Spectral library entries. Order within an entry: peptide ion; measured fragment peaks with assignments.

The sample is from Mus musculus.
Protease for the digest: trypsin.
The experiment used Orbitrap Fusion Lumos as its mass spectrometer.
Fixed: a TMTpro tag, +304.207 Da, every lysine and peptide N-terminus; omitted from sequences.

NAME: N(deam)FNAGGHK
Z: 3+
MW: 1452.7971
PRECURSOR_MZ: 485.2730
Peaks
[110.071, 465] H immonium;[120.081, 114] F immonium;[156.076, 71];[158.092, 26];[167.092, 81] int GH-CO
[175.119, 45];[195.087, 62] int GH;[213.098, 27];[230.170, 131];[232.176, 28]
[252.108, 26] int GGH;[262.118, 44] int FN;[270.160, 25];[285.687, 35];[305.214, 263] intact tag
[305.685, 40];[307.144, 179];[312.166, 34];[323.224, 109];[341.179, 51]
[364.249, 32];[376.698, 37];[388.287, 145];[416.234, 25];[420.240, 587] b1
[441.788, 31];[444.253, 66] y6^2;[450.316, 30];[451.319, 999] y1;[456.234, 436]
[476.273, 30];[564.405, 25];[567.309, 390] b2;[588.378, 607] y2;[612.820, 29]
[640.380, 23];[645.399, 216] y3;[653.355, 36] a3;[681.351, 460] b3;[702.420, 356] y4
[724.394, 53] a4;[752.388, 81] b4;[773.456, 180] y5;[808.411, 64];[808.517, 27]
[809.410, 198] b5;[809.515, 77];[812.529, 68];[838.432, 48] a6;[866.430, 305] b6
[877.447, 23];[887.500, 44] y6;[969.653, 285];[975.496, 66] a7;[1003.487, 38] b7
[1021.503, 79];[1034.568, 148] y7;[1131.528, 32];[1133.528, 32];[1139.548, 42]
[1141.564, 36];[1143.564, 63];[1149.592, 55];[1292.664, 40]
$$$$
Probability correct: 99%

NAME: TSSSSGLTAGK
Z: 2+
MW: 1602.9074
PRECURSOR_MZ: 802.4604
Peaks
[112.239, 53];[135.812, 62];[141.635, 65];[153.876, 64];[154.536, 68]
[159.985, 75];[223.321, 71];[230.170, 781];[305.214, 457] intact tag;[331.185, 84]
[333.836, 81];[356.896, 93];[362.235, 99];[378.265, 98] a1;[379.588, 86]
[388.287, 203];[405.171, 78];[406.262, 563] b1;[451.319, 438] y1;[493.294, 248] b2
[508.141, 110];[508.341, 999] y2;[579.378, 605] y3;[580.325, 202] b3;[639.365, 113] a4
[667.357, 336] b4;[680.426, 893] y4;[754.389, 239] b5;[758.414, 347];[780.444, 117]
[793.519, 127];[793.954, 154] prec-NH3^2;[811.410, 626] b6;[850.530, 331] y6;[896.501, 178] a7
[924.494, 716] b7;[937.563, 283] y7;[981.523, 130];[1007.525, 154] b8-H2O;[1024.588, 215] y8
[1025.543, 707] b8;[1078.564, 294] b9-H2O;[1096.579, 482] b9;[1111.625, 239] y9;[1153.602, 211] b10
[1171.608, 155];[1198.657, 330] y10;[1211.629, 96];[1299.708, 252];[1374.747, 209]
[1404.764, 106];[1425.767, 174];[1429.783, 118];[1442.780, 695];[1448.601, 71]
$$$$
Probability correct: 99%

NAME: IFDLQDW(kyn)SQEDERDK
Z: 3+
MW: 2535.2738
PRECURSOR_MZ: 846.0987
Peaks
[110.380, 83];[110.576, 69];[146.059, 96];[157.824, 97];[162.614, 94]
[164.880, 96];[204.960, 124];[210.578, 127];[220.749, 108];[228.847, 97]
[230.170, 190];[232.690, 114];[243.136, 114];[262.795, 106];[289.269, 113]
[305.214, 422] intact tag;[305.249, 85];[384.874, 122];[388.288, 163];[390.303, 317] a1
[418.298, 564] b1;[429.715, 81];[451.319, 386] y1;[598.195, 118];[599.851, 132]
[603.555, 118];[630.780, 117];[663.358, 153];[680.394, 641] b3;[696.375, 149]
[725.877, 126];[793.476, 232] b4;[851.490, 999] y4;[921.534, 142] b5;[1036.561, 249] b6
[1043.489, 168] b14^2;[1310.649, 146] y8;[1343.596, 165];[1500.724, 462] y9;[1856.889, 338] y12
[2118.994, 214] y14;[2363.136, 163];[2376.142, 427]
$$$$
Probability correct: 90%